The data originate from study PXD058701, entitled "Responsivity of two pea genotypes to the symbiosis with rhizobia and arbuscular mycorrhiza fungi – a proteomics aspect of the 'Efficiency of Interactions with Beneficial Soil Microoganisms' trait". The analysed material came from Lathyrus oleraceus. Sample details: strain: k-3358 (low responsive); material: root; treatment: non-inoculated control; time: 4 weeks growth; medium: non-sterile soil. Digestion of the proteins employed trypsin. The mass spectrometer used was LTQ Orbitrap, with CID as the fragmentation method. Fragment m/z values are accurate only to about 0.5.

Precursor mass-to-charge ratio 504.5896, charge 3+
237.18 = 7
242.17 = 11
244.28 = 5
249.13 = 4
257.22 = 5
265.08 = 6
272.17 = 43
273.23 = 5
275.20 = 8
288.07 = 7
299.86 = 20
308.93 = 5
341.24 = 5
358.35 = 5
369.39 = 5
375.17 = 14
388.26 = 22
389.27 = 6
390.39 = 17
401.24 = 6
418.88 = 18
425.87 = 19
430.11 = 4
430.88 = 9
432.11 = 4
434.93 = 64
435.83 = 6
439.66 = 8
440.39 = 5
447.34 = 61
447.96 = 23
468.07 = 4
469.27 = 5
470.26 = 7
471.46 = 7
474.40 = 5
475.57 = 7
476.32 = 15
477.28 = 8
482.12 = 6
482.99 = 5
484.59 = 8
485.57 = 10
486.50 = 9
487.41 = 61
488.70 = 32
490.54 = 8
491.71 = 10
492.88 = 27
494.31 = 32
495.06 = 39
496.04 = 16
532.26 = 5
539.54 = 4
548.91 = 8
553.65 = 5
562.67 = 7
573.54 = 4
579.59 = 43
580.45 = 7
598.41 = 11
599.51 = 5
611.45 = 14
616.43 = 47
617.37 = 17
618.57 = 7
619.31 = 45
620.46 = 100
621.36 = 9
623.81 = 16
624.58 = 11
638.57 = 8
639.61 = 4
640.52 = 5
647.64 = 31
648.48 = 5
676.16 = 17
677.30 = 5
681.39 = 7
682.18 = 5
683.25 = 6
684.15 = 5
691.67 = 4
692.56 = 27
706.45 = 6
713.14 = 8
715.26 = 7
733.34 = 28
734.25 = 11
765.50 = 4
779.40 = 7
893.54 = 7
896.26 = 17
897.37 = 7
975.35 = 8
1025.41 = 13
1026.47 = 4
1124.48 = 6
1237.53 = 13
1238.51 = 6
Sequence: SM[Oxidation]REDGGFEVIKK
Certainty: high, 99%
Chemical formula: C64H106N18O22S | Theoretical neutral mass: 1510.7450 Da | Error: +1.3 ppm | Explained intensity: 23% | Backbone bonds with an ion: 6 of 12 | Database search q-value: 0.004 | Neutral mass: 1510.747 Da | Stretches of unproven order: M2-G7
Peak identities: {"487.41": "y4", "616.43": "y5", "619.31": "b11(2+)", "388.26": "y3", "617.37": "y5+i", "896.26": "b8", "375.17": "b7(2+)", "1025.41": "b9", "1237.53": "b11", "598.41": "y5-H2O", "713.14": "y12(2+)", "439.66": "y8(2+) or b8-H2O(2+)", "275.20": "y2", "897.37": "b8+i", "1238.51": "b11+i", "1124.48": "b10", "389.27": "y3+i", "599.51": "y5-H2O+i", "257.22": "y2-H2O", "1026.47": "b9+i"}